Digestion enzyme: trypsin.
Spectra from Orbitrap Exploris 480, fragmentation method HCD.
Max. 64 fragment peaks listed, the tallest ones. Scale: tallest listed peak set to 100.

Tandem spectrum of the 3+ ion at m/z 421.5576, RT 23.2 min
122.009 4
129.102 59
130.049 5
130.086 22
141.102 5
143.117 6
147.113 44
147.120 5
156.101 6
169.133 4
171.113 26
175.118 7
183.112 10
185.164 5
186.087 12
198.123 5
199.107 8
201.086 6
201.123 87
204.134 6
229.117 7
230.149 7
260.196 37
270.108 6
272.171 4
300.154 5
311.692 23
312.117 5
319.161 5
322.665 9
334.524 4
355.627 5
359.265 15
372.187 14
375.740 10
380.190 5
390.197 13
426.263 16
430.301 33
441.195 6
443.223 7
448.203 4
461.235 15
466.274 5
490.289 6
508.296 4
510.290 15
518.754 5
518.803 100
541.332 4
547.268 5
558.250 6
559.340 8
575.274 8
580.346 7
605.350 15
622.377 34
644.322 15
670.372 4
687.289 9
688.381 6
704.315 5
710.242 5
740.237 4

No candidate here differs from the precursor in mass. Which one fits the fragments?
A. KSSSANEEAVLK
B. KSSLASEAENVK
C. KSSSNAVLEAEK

A, that is, KSSSANEEAVLK. Matched b and y ions by option: 10 for A, 1 for B and 4 for C.

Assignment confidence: 99%
Annotated peaks: 129.102 [y1-H2O], 130.086 [y1-NH3], 147.113 [y1], 198.123 [b2-H2O], 199.107 [b2-NH3], 260.196 [y2], 300.154 [internal-EAV], 359.265 [y3], 372.187 [b4-H2O], 390.197 [b4], 430.301 [y4], 443.223 [b5-H2O], 461.235 [b5], 541.332 [y5-H2O], 558.250 [b6-NH3], 559.340 [y5], 575.274 [b6], 670.372 [y6-H2O], 687.289 [b7-NH3], 688.381 [y6], 704.315 [b7]